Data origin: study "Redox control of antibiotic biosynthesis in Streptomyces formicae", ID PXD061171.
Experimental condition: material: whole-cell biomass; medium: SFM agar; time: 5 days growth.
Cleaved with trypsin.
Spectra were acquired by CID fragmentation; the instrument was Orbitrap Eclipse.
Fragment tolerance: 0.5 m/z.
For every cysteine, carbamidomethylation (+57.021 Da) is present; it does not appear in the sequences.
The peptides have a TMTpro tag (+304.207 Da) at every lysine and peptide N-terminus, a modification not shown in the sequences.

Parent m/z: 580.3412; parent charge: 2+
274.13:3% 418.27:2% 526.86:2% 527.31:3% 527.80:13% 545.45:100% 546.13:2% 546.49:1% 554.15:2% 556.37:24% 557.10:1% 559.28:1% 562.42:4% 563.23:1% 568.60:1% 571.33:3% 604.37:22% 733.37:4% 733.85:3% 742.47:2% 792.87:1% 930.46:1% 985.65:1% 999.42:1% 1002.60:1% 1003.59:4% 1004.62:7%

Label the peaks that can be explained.
y2 274.13, b1 418.27, y6 556.37, prec-H2O(2+) 571.33, b3 604.37

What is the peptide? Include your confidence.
{"LADGPAGVR": 0.98}